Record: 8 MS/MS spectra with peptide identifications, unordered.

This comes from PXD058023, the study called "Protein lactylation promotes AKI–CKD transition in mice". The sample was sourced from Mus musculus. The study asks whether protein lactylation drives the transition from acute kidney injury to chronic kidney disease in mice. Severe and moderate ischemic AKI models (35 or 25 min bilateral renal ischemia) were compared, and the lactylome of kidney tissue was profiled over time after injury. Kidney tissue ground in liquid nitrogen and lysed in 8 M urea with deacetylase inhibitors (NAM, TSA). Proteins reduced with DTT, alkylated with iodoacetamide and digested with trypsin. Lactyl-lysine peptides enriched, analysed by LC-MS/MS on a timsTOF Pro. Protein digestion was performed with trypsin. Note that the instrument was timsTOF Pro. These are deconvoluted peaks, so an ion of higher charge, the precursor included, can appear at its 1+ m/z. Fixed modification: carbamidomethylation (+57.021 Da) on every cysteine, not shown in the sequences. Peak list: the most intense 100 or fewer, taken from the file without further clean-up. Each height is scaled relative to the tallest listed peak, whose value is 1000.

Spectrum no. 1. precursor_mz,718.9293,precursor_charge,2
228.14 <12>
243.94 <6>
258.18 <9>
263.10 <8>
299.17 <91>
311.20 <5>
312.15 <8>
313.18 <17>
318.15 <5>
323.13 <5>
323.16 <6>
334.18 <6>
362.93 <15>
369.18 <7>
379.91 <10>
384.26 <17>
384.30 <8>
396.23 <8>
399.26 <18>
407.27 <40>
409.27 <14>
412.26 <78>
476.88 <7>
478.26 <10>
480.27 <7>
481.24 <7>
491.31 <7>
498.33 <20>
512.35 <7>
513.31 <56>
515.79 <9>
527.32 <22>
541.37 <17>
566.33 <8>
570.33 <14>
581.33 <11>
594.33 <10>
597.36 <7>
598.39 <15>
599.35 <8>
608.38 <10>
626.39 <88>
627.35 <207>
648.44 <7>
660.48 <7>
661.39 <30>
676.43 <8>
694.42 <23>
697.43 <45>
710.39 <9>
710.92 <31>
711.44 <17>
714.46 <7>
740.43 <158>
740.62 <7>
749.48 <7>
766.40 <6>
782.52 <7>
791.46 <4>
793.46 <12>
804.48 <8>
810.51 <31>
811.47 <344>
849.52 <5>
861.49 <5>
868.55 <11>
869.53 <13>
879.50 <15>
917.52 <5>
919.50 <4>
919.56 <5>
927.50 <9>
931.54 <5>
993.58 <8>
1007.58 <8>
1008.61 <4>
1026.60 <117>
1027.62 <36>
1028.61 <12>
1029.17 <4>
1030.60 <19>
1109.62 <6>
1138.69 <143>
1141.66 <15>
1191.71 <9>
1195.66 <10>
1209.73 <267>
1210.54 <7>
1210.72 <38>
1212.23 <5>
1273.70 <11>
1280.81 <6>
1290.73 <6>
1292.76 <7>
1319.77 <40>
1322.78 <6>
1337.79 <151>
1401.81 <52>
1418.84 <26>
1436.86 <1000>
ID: VQALK[+86.0368]ALGYFLK, probability 0.90
Annotation: 407.27 is y3 +FLK, 570.33 is y4 +Y, 627.35 is y5 +G, 740.43 is y6 +L, 811.47 is y7 +A, 513.31 is y8²⁺ +K[+86.0368], 1138.69 is y9 +L, 1209.73 is y10 +A, 1337.79 is y11 +Q, 299.17 is b3 +VQA, 412.26 is b4 +L, 626.39 is b5 +K[+86.0368], 697.43 is b6 +A, 810.51 is b7 +L, 1030.60 is b9 +GY, 515.79 is b9²⁺, 608.38 is b5-H2O, 849.52 is b8-H2O, 384.26 is a4, 598.39 is a5, 782.52 is a7, 1436.86 is parent, 334.18 is int(LGY), 399.26 is int(ALK[+86.0368]), 481.24 is int(LGYF), 512.35 is int(LK[+86.0368]AL), 1210.72 is y10 13C

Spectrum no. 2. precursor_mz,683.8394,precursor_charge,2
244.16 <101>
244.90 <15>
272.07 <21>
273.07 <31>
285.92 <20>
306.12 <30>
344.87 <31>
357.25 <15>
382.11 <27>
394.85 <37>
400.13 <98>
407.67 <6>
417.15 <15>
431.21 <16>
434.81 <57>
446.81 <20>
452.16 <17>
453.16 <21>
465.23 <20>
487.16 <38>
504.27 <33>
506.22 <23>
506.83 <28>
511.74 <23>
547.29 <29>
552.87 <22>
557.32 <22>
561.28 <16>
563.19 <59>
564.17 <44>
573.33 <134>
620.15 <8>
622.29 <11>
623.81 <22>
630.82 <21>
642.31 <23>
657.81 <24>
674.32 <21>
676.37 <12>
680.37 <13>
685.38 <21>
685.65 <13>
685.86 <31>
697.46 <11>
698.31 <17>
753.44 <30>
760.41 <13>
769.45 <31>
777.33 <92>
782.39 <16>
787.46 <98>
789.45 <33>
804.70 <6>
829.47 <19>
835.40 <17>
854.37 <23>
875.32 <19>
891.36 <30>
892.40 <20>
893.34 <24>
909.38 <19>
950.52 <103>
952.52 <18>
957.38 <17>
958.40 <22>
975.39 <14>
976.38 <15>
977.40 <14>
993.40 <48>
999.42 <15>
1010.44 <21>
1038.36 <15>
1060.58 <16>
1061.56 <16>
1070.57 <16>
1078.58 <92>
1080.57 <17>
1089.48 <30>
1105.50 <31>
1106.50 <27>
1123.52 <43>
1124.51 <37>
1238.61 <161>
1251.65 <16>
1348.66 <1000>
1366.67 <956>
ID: QCQYK[+86.0368]DTLPK, probability 0.90
Annotation: 244.16 is y2 +PK, 357.25 is y3 +L, 573.33 is y5 +DT, 787.46 is y6 +K[+86.0368], 950.52 is y7 +Y, 1078.58 is y8 +Q, 1238.61 is y9 +C, 417.15 is b3 +QCQ, 909.38 is b6 +YK[+86.0368]D, 1010.44 is b7 +T, 1123.52 is b8 +L, 769.45 is y6-H2O, 1060.58 is y8-H2O, 1061.56 is y8-NH3, 272.07 is b2-NH3, 400.13 is b3-NH3, 563.19 is b4-NH3, 777.33 is b5-NH3, 891.36 is b6-H2O, 993.40 is b7-NH3, 1105.50 is b8-H2O, 1366.67 is parent, 452.16 is int(CQY)

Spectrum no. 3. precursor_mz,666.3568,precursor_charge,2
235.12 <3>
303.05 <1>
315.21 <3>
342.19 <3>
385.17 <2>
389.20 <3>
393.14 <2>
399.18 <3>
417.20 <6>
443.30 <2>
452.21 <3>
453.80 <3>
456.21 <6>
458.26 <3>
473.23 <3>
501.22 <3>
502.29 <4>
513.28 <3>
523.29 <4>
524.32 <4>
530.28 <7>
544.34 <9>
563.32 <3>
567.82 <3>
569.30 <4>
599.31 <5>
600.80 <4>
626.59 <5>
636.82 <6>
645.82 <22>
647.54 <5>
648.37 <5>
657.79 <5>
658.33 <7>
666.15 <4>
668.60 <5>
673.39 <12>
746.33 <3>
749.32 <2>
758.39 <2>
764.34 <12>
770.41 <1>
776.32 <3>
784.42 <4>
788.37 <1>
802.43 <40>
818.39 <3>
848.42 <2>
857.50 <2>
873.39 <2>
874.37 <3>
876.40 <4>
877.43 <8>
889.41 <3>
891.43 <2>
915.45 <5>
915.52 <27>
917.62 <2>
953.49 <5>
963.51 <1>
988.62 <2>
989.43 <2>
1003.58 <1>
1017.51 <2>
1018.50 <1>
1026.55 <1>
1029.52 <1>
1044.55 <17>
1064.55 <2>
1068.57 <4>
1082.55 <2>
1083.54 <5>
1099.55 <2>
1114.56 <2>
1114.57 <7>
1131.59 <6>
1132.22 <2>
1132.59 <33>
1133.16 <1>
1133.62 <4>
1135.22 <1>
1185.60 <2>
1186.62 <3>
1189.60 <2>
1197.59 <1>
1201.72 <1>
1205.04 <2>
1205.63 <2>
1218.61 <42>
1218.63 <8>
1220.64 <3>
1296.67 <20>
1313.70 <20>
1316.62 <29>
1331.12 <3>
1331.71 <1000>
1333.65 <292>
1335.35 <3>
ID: LSSEIEETKPAK, probability 0.90
Annotation: 315.21 is y3 +PAK, 443.30 is y4 +K, 544.34 is y5 +T, 673.39 is y6 +E, 802.43 is y7 +E, 915.52 is y8 +I, 458.26 is y8²⁺, 1044.55 is y9 +E, 1131.59 is y10 +S, 1218.61 is y11 +S, 417.20 is b4, 530.28 is b5 +I, 788.37 is b7 +EE, 889.41 is b8 +T, 1017.51 is b9 +K, 1114.56 is b10 +P, 1185.60 is b11 +A, 784.42 is y7-H2O, 1026.55 is y9-H2O, 600.80 is y11-H2O²⁺, 399.18 is b4-H2O, 502.29 is a5, 1331.71 is parent

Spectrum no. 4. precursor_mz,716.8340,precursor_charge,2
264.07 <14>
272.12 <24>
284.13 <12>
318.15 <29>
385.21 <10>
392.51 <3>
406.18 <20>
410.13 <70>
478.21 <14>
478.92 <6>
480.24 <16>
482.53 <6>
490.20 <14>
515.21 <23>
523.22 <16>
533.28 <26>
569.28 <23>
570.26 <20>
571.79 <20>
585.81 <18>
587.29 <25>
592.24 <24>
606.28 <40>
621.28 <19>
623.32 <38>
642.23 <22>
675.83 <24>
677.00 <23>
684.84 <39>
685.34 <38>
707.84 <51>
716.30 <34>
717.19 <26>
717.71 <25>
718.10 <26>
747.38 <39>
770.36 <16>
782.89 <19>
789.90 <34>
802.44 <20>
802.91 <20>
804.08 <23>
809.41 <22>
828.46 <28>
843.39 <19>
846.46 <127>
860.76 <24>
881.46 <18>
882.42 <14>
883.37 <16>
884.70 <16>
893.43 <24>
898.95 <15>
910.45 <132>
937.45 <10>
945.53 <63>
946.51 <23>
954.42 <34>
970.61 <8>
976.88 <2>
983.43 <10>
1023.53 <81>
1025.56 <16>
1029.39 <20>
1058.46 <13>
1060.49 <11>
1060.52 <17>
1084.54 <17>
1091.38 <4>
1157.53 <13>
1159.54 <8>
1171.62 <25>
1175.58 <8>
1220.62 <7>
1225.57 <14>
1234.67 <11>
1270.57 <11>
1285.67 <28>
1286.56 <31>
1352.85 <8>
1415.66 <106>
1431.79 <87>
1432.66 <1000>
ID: M[+15.9949]DFLTK[+86.0368]DGFEK, probability 0.85; or none of these, probability 0.15
Annotation: 480.24 is y4, 809.41 is y6 +K[+86.0368]D, 910.45 is y7 +T, 1023.53 is y8 +L, 585.81 is y9²⁺ +F, 410.13 is b3 +M[+15.9949]DF, 523.22 is b4 +L, 1157.53 is b9, 1286.56 is b10 +E, 893.43 is y7-NH3, 570.26 is b9-H2O²⁺, 707.84 is parent-H2O²⁺, 1432.66 is parent

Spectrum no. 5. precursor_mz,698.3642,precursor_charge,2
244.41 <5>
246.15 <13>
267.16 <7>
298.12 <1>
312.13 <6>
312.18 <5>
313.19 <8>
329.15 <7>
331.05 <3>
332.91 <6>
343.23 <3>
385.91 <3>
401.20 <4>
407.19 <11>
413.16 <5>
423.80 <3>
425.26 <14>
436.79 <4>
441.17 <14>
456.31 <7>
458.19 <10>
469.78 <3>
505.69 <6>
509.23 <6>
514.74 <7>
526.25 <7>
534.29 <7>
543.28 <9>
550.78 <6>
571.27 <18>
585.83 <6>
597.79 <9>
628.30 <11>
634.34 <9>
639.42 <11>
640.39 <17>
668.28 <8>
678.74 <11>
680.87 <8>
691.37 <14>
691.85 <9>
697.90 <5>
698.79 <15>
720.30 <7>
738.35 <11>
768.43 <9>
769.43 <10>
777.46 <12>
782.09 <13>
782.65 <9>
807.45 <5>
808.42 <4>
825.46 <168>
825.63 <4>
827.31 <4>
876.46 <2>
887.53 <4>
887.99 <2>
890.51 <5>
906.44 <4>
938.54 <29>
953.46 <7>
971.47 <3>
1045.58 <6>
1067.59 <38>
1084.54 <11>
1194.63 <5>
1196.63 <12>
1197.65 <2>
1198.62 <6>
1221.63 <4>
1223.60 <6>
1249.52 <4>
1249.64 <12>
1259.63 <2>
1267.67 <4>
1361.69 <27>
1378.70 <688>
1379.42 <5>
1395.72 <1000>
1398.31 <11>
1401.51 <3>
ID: QAEEIGEK[+86.0368]LHR, probability 0.85; or none of these, probability 0.15
Annotation: 312.18 is y2 +HR, 425.26 is y3 +L, 768.43 is y5 +EK[+86.0368], 825.46 is y6 +G, 938.54 is y7 +I, 469.78 is y7²⁺, 1067.59 is y8 +E, 1196.63 is y9 +E, 1267.67 is y10 +A, 634.34 is y10²⁺, 329.15 is b3 +QAE, 458.19 is b4 +E, 571.27 is b5 +I, 628.30 is b6 +G, 971.47 is b8 +EK[+86.0368], 1084.54 is b9 +L, 1221.63 is b10 +H, 807.45 is y6-H2O, 1249.64 is y10-H2O, 312.13 is b3-NH3, 441.17 is b4-NH3, 953.46 is b8-H2O, 543.28 is a5, 1395.72 is parent

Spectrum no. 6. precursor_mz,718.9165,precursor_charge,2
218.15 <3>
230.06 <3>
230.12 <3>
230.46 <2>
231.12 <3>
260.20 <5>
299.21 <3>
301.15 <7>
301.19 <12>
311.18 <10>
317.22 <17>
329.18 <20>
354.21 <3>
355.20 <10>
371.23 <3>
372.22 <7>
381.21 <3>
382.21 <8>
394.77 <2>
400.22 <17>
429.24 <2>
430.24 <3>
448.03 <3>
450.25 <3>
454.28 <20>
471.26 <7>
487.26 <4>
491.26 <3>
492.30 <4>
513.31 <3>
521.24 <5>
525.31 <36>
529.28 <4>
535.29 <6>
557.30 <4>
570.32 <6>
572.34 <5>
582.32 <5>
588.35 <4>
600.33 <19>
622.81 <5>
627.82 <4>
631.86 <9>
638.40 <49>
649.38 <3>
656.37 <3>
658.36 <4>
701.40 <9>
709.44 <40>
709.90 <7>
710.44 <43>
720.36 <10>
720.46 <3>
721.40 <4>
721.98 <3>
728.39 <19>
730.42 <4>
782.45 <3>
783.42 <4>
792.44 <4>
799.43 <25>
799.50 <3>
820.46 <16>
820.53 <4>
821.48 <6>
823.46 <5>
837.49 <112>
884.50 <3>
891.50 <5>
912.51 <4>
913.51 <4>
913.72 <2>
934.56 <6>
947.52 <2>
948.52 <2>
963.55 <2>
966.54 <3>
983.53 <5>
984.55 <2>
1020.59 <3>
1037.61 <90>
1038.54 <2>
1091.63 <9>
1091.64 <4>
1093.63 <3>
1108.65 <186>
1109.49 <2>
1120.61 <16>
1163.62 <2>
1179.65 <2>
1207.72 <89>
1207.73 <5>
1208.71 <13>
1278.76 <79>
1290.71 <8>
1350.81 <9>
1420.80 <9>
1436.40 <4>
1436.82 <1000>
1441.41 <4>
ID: SAAVAK[+72.0211]QALAHGLK, probability 0.90
Annotation: 260.20 is y2 +LK, 317.22 is y3 +G, 454.28 is y4 +H, 525.31 is y5 +A, 638.40 is y6 +L, 709.44 is y7 +A, 837.49 is y8 +Q, 1037.61 is y9 +K[+72.0211], 1108.65 is y10 +A, 1207.72 is y11 +V, 1278.76 is y12 +A, 230.12 is b3 +SAA, 329.18 is b4 +V, 400.22 is b5 +A, 600.33 is b6 +K[+72.0211], 728.39 is b7 +Q, 799.43 is b8 +A, 912.51 is b9 +L, 1120.61 is b11 +AH, 1290.71 is b13 +GL, 299.21 is y3-H2O, 820.46 is y8-NH3, 1020.59 is y9-NH3, 1091.63 is y10-NH3, 382.21 is b5-H2O, 582.32 is b6-H2O, 301.19 is a4, 572.34 is a6, 1436.82 is parent, 471.26 is int(AK[+72.0211]QA), 513.31 is int(K[+72.0211]QAL), 1208.71 is y11 13C

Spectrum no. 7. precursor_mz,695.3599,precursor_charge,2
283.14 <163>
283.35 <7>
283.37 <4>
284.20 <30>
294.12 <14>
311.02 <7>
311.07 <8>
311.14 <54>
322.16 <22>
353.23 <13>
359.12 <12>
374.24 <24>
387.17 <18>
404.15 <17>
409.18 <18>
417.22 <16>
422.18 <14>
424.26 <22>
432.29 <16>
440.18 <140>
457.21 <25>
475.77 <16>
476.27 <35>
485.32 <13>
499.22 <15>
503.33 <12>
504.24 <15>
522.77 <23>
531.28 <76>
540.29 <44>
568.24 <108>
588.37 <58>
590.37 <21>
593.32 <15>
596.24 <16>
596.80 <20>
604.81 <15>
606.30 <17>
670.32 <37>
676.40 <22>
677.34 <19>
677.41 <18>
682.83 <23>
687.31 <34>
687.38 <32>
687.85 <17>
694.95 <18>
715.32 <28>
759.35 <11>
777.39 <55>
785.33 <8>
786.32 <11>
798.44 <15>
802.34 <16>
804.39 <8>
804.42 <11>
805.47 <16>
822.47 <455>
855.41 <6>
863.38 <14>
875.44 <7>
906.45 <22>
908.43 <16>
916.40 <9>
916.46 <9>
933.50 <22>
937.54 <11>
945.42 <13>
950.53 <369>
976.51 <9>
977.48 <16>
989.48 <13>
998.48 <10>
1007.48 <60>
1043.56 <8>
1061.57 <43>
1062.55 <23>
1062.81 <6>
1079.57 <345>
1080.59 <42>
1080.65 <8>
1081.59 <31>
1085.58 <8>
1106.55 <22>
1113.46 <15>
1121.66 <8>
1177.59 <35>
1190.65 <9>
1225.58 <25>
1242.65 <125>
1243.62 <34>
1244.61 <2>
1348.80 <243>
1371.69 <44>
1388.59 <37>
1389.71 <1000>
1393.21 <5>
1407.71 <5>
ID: FYEQFSK[+86.0368]NIK, probability 0.90
Annotation: 374.24 is y3 +NIK, 588.37 is y4 +K[+86.0368], 822.47 is y6 +FS, 950.53 is y7 +Q, 475.77 is y7²⁺, 1079.57 is y8 +E, 540.29 is y8²⁺, 1242.65 is y9 +Y, 311.14 is b2 +FY, 440.18 is b3 +E, 568.24 is b4 +Q, 715.32 is b5 +F, 802.34 is b6 +S, 1243.62 is b9 +K[+86.0368]NI, 933.50 is y7-NH3, 1061.57 is y8-H2O, 1062.55 is y8-NH3, 531.28 is y8-H2O²⁺, 422.18 is b3-H2O, 785.33 is b6-NH3, 998.48 is b7-H2O, 1225.58 is b9-H2O, 283.14 is a2, 1389.71 is parent

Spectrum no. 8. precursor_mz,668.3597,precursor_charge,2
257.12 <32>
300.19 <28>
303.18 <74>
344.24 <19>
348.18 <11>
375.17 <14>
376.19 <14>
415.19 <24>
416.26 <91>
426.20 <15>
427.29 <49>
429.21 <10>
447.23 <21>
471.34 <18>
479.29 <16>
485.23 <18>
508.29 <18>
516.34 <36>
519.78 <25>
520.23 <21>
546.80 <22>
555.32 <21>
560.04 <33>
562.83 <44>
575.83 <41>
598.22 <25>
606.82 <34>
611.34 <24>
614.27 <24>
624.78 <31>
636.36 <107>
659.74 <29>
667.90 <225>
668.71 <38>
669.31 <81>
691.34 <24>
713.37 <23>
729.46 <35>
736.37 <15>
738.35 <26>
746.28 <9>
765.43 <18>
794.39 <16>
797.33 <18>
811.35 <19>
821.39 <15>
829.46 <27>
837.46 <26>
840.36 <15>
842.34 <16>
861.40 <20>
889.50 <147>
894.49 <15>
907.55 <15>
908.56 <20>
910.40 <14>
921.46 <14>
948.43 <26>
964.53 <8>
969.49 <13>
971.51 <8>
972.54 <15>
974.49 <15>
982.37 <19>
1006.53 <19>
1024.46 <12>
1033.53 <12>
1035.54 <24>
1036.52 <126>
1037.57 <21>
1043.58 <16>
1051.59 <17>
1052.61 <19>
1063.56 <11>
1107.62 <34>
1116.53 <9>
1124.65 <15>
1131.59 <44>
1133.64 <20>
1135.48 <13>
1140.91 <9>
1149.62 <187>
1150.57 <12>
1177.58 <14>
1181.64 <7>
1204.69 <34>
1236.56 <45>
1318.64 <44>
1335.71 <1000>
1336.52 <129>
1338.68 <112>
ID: SVLM[+15.9949]CK[+86.0368]VLGAR, probability 0.90
Annotation: 303.18 is y3 +GAR, 416.26 is y4 +L, 729.46 is y6 +K[+86.0368]V, 889.50 is y7 +C, 1036.52 is y8 +M[+15.9949], 1149.62 is y9 +L, 300.19 is b3 +SVL, 447.23 is b4 +M[+15.9949], 821.39 is b6 +CK[+86.0368], 1033.53 is b8 +VL, 429.21 is b4-H2O, 636.36 is parent-CH4SO²⁺, 1335.71 is parent, 427.29 is int(K[+86.0368]VL)